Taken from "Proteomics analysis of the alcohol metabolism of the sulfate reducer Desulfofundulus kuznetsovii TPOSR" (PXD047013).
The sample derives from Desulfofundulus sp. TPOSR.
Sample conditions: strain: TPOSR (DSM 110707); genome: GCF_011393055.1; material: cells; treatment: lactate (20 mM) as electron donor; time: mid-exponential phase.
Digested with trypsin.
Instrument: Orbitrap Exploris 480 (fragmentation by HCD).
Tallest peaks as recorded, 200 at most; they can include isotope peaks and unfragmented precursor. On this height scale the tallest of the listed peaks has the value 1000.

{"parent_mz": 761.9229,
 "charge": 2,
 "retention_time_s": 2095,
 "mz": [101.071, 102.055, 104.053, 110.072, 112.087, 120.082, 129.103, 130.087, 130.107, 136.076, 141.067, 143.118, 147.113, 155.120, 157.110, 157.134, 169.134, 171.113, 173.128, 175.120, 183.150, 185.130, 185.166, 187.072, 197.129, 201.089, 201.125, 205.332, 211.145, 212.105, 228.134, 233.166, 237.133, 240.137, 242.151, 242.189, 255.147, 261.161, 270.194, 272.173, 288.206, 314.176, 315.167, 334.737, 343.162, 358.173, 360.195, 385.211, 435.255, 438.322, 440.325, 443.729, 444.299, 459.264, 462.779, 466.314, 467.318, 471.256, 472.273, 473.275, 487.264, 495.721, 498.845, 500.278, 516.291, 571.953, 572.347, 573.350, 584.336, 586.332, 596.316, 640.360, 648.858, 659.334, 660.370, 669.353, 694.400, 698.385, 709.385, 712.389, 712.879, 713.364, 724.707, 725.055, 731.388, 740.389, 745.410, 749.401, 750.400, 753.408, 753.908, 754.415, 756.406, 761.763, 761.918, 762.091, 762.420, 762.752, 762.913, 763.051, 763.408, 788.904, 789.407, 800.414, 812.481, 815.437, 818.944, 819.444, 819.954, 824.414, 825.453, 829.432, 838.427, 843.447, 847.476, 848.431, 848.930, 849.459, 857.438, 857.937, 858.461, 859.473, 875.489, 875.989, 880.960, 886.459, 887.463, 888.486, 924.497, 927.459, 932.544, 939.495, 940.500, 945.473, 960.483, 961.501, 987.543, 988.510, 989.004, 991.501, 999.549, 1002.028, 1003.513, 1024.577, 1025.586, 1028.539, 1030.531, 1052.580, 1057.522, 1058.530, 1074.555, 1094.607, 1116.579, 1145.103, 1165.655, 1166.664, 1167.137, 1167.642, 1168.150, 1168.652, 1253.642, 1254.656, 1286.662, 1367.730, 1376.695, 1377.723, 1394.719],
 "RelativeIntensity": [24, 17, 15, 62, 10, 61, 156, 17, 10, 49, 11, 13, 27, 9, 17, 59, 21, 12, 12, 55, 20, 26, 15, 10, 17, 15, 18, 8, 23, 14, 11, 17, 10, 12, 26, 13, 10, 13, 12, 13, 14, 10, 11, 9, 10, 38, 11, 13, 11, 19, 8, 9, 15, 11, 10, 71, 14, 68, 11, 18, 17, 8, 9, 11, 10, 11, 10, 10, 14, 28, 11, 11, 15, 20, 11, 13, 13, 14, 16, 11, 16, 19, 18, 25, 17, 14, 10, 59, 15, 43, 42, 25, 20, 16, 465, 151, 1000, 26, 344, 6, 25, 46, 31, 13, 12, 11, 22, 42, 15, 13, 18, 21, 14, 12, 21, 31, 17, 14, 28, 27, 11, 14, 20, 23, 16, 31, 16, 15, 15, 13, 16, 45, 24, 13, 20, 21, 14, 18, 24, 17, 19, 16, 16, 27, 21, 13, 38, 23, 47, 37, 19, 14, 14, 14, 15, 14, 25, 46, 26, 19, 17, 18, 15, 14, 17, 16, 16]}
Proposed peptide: RLPVPMMNILN[-17.0265]GGK
How sure: 0.70
Lower-ranked matches: none
Precursor neutral mass: 1521.831 Da
Fragment ions: 761.92 is prec++ | 129.10 is y1-H2O+ | 466.31 is b4+ | 471.26 is y5+ | 1057.52 is y10+ | 939.50 is b8+ | 753.41 is prec-NH3++ | 753.91 is prec-NH3++ 13C | 358.17 is y4+ | 1058.53 is y10+ 13C | 147.11 is y1+ | 1024.58 is a9+ | 754.42 is prec-NH3++ 13C2 | 940.50 is b8+ 13C | 1052.58 is b9+ | 829.43 is y8+ | 1025.59 is a9+ 13C | 960.48 is y9+ | 438.32 is a4+ | 825.45 is b7+ | 1254.66 is y12+ 13C | 1253.64 is y12+ | 130.09 is y1-NH3+ | 104.05 is immonium M | 1165.66 is b10+ | 584.34 is y6+ | 698.39 is y7+ | 467.32 is b4+ 13C | 1166.66 is b10+ 13C | 694.40 is b6+ | 261.16 is y3+ | 270.19 is b2+ | 112.09 is immonium R-NH3 | 130.11 is y1-H2O+ 13C